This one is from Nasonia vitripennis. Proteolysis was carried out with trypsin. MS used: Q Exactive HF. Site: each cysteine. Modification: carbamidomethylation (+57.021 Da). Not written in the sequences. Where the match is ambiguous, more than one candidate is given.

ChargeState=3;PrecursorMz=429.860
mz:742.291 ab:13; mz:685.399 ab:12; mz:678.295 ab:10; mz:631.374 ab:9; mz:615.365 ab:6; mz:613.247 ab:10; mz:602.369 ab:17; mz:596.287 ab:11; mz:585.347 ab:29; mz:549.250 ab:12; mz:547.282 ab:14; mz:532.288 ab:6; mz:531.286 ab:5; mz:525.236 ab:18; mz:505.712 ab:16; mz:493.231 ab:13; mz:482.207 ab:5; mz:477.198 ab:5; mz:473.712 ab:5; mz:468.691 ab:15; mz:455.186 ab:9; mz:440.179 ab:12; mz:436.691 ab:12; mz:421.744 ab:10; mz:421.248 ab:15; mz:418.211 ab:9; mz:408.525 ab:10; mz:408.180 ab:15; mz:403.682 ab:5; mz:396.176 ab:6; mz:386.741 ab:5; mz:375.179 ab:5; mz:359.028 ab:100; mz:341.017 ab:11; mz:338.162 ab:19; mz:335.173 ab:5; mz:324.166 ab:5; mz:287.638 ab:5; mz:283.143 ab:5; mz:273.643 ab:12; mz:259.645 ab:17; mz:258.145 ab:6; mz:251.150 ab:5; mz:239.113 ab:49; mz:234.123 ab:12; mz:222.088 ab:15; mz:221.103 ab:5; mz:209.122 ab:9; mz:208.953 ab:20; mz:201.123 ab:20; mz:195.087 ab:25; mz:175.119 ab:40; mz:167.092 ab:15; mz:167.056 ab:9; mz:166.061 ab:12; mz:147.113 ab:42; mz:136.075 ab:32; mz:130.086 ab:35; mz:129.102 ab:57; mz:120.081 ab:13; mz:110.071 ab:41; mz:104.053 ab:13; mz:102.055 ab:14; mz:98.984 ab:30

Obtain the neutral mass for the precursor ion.
1286.558 Da, found by subtracting 1.00728 from the m/z and multiplying the difference by 3.

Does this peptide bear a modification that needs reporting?
Yes, it bears oxidation on M8.

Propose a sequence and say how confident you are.
THLGHEMM(+15.99)GMK, high, 98%

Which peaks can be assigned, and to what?
147.113 -> y1, 335.173 -> y3, 482.207 -> y4, 613.247 -> y5, 742.291 -> y6, 440.179 -> y7++, 468.691 -> y8++, 525.236 -> y9++, 396.176 -> y10+++, 239.113 -> b2, 273.643 -> b5++, 338.162 -> b6++, 403.682 -> b7++, 477.198 -> b8++, 505.712 -> b9++, 129.102 -> y1-H2O, 130.086 -> y1-NH3, 418.211 -> y4-CH4SO, 549.250 -> y5-CH4SO, 678.295 -> y6-CH4SO, 408.180 -> y7-CH4SO++, 436.691 -> y8-CH4SO++, 493.231 -> y9-CH4SO++, 221.103 -> b2-H2O, 408.525 -> p-CH4SO+++, 102.055 -> imm. E, 104.053 -> imm. M, 110.071 -> imm. H